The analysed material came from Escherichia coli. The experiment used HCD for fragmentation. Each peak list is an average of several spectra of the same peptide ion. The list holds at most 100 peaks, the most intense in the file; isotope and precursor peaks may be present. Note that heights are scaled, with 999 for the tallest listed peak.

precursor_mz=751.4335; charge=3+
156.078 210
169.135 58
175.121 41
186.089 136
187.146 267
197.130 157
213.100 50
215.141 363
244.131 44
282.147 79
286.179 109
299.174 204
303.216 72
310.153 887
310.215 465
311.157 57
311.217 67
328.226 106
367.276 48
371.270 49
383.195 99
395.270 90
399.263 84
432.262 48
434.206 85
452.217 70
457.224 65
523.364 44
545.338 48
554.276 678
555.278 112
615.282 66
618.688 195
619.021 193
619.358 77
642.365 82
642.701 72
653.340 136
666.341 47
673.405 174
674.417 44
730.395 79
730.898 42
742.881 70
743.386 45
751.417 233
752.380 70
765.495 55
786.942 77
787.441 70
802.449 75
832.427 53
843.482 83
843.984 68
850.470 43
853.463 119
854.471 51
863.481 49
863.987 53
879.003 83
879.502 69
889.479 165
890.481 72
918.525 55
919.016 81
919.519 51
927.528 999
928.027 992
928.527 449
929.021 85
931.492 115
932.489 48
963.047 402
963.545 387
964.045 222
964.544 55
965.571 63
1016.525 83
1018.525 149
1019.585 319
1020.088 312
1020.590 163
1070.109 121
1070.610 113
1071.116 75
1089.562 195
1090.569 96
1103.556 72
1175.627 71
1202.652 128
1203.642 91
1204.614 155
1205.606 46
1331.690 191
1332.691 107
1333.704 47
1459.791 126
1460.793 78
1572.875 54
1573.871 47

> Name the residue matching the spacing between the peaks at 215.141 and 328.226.
Delta = 113.085; match: leucine or isoleucine (L/I) (residue mass 113.084).

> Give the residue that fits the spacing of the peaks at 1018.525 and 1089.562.
The residue mass of alanine (A) is 71.037, which matches the gap of 71.037.

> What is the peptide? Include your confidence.
LTIAPALLKELAESEGAIERK
Conf.: almost certain

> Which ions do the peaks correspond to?
303.216 [y2], 432.262 [y3], 545.338 [y4], 673.405 [y6], 802.449 [y7], 889.479 [y8], 1018.525 [y9], 1089.562 [y10], 1202.652 [y11], 1331.690 [y12], 666.341 [y12(2+)], 1459.791 [y13], 730.395 [y13(2+)], 1572.875 [y14], 786.942 [y14(2+)], 843.482 [y15(2+)], 879.003 [y16(2+)], 927.528 [y17(2+)], 963.047 [y18(2+)], 642.365 [y18(3+)], 1019.585 [y19(2+)], 1070.109 [y20(2+)], 215.141 [b2], 328.226 [b3], 399.263 [b4], 918.525 [y17-18(2+)], 919.016 [y17-17(2+)], 197.130 [b2-18], 310.215 [b3-18], 187.146 [a2], 371.270 [a4], 286.179 [int. TIA], 395.270 [int. PALL], 523.364 [int. PALLK], 311.217 [b3-18 13C], 642.701 [y18(3+) 13C], 674.417 [y6 13C], 730.898 [y13(2+) 13C], 787.441 [y14(2+) 13C], 843.984 [y15(2+) 13C], 879.502 [y16(2+) 13C], 890.481 [y8 13C], 919.519 [y17-17(2+) 13C], 928.027 [y17(2+) 13C], 928.527 [y17(2+) 13C2], 929.021 [y17(2+) 13C3], 963.545 [y18(2+) 13C], 964.045 [y18(2+) 13C2], 964.544 [y18(2+) 13C3], 1020.088 [y19(2+) 13C], 1020.590 [y19(2+) 13C2], 1070.610 [y20(2+) 13C], 1071.116 [y20(2+) 13C2], 1090.569 [y10 13C], 1203.642 [y11 13C], 1332.691 [y12 13C], 1333.704 [y12 13C2], 1460.793 [y13 13C], 1573.871 [y14 13C]